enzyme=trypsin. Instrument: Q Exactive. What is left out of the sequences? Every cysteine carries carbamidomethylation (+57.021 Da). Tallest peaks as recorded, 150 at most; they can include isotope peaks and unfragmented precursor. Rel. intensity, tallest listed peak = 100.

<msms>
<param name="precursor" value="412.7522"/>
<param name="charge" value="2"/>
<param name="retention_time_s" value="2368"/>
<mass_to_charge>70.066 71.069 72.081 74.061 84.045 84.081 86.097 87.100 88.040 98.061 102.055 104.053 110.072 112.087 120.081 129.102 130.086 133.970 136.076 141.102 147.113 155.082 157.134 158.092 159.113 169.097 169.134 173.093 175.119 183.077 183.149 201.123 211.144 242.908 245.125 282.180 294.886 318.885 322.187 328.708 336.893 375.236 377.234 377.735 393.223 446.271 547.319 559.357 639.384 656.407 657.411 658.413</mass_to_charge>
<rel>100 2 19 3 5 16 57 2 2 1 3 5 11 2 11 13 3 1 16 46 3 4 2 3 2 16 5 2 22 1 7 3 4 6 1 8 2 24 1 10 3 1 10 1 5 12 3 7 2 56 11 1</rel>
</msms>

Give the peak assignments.
y1+ +R	175.119
y3+ +LS	375.236
y4+ +A	446.271
y5+ +L	559.357
y6+ +P	656.407
y6++	328.708
y7++ +P	377.234
b2+ +AP	169.097
y1-NH3+	158.092
y2-NH3+	245.125
y6-NH3+	639.384
a2+	141.102
int PL-CO	183.149
int LS	201.123
int PL	211.144
int PLA	282.180
imm P	70.066
imm L/I	86.097
imm R-NH3	112.087
imm P 13C	71.069
imm L/I 13C	87.100
y7++ 13C	377.735
y6+ 13C	657.411
y6+ 13C2	658.413

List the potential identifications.
APPLALSR, probability 0.99

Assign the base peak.
The peak at m/z 70.066 belongs to imm P, i.e. the immonium ion of proline.

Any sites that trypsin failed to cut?
No missed sites.

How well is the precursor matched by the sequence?
Error in ppm: -2.1 (calculated m/z 412.7531).

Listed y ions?
y1, y3, y4, y5, y6 and y7.